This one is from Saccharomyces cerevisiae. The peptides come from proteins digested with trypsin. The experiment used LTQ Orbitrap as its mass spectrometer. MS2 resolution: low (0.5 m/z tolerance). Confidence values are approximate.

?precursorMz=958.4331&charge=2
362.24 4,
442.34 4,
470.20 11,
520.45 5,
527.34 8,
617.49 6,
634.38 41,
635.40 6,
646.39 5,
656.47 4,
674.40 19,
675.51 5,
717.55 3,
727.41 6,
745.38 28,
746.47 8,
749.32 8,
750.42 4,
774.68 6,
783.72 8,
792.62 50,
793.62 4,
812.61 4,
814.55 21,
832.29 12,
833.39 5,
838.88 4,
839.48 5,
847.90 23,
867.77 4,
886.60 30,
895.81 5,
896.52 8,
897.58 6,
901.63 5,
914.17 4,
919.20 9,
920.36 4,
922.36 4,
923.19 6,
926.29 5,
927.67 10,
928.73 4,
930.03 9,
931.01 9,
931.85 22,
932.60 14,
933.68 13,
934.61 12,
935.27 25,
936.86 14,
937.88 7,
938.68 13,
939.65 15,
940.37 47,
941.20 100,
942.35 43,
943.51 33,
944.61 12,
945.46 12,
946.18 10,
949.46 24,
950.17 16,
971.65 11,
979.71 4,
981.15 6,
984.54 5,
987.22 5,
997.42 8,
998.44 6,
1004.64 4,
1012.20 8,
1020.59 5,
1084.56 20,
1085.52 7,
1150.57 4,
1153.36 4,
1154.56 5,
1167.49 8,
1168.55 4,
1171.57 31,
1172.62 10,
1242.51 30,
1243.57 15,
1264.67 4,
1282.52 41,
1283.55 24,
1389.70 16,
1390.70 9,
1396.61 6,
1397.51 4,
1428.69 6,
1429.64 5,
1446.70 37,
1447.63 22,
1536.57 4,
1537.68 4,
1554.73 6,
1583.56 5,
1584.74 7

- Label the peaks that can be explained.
  y3 at 362.24, y5 at 520.45, y6 at 634.38, y7 at 749.32, y8 at 896.52, y9 at 997.42, y10 at 1084.56, y11 at 1171.57, y12 at 1242.51, y13 at 1389.70, y14 at 1446.70, y15++ at 792.62, y17++ at 930.03, b4 at 470.20, b5 at 527.34, b6 at 674.40, b7 at 745.38, b8 at 832.29, b10 at 1020.59, b11 at 1167.49, b12 at 1282.52, b13 at 1396.61, b15 at 1554.73, y11-NH3 at 1154.56, y14-H2O at 1428.69, b6-H2O at 656.47, b7-H2O at 727.41, b8-H2O at 814.55, b11-NH3 at 1150.57, b12-H2O at 1264.67, a4 at 442.34, a6 at 646.39, parent-H2O++ at 949.46, y6 M+1 at 635.40, b6 M+1 at 675.51, b7 M+1 at 746.47, y7 M+1 at 750.42, b8 M+1 at 833.39, y8 M+1 at 897.58, y9 M+1 at 998.44, y10 M+1 at 1085.52, b11 M+1 at 1168.55, y11 M+1 at 1172.62, y12 M+1 at 1243.57, b12 M+1 at 1283.55, y13 M+1 at 1390.70, b13 M+1 at 1397.51, y14 M+1 at 1447.63

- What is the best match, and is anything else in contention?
  1. GFQHGFASSTFDNGTSQK, 99%

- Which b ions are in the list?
  b4, b5, b6, b7, b8, b10, b11, b12, b13 and b15.